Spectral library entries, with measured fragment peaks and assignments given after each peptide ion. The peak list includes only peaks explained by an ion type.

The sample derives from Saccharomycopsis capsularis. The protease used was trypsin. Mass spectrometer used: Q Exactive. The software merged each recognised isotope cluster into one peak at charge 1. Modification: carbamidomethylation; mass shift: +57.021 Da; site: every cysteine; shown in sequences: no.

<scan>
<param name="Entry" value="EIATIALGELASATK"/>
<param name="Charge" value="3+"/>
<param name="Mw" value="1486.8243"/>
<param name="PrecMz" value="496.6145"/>
<productMz>776.412 477.264 590.349 397.208 406.228 129.102 215.139 147.113 248.159 102.055 581.323 510.295 130.086 319.197 719.387 243.133 314.171 286.175 371.194 296.160 225.122 300.153 357.212 889.485 230.150 415.216 758.406 572.338 459.258 101.108</productMz>
<rel>1.000 0.921 0.785 0.749 0.704 0.574 0.566 0.491 0.382 0.333 0.316 0.299 0.278 0.270 0.198 0.185 0.162 0.160 0.159 0.156 0.155 0.144 0.139 0.122 0.108 0.098 0.069 0.063 0.062 0.046</rel>
<ion>"y8" "y5" "y6" "b4-H2O" "y4" "y1-H2O" "a2" "y1" "y2" "a1" "b6-H2O" "b5-H2O" "y1-NH3" "y3" "y7" "b2" "b3" "a3" "internal ALGE" "b3-H2O" "b2-H2O" "internal LGE" "internal ATIA" "y9" "y2-H2O" "b4" "y8-H2O" "y6-H2O" "y5-H2O" "imm. K"</ion>
</scan>
Probability: 99%